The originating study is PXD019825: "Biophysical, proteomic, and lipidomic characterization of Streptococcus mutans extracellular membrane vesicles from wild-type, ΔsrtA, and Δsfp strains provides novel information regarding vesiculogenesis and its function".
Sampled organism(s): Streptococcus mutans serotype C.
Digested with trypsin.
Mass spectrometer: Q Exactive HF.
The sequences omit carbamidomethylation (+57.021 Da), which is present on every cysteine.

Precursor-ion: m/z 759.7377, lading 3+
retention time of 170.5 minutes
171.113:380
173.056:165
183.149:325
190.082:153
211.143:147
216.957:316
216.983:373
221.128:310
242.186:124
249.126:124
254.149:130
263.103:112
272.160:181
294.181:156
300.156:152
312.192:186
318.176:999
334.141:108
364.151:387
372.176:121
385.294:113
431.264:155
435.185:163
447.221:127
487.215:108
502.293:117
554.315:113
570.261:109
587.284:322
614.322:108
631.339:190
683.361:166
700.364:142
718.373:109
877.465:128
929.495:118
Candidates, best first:
1. GITFDALPITLEEFVEAIKNG: fairly confident
Elemental formula: C105H165N23O33
Error: -1.2 ppm
Matched intensity: 78%
Bond coverage: 9 of 20
Protein match: Energy-coupling factor transporter ATP-binding protein EcfA2 (ecfA2, Q8DRS0)
Protein positions: 260-280
Precursor neutral mass: 2276.191 Da
Annotated peaks:
171.113:380 b2+
173.056:165 y2-NH3+
183.149:325 LP-CO internal
190.082:153 y2+
211.143:147 LP internal
216.957:316 ?
216.983:373 ?
221.128:310 ?
242.186:124 IK internal
249.126:124 ?
254.149:130 b3-H2O+
263.103:112 FD internal
272.160:181 b3+
294.181:156 PIT-H2O internal
300.156:152 DAL internal
312.192:186 PIT internal
318.176:999 y3+
334.141:108 FDA internal
364.151:387 TFD internal
372.176:121 LEE internal
385.294:113 ?
431.264:155 y4+
435.185:163 TFDA internal
447.221:127 FDAL internal
487.215:108 ?
502.293:117 y5+
554.315:113 PITLE internal
570.261:109 ?
587.284:322 b6-H2O+
614.322:108 y6-NH3+
631.339:190 y6+
683.361:166 PITLEE internal
700.364:142 b7-H2O+
718.373:109 b7+
877.465:128 y8+
929.495:118 ?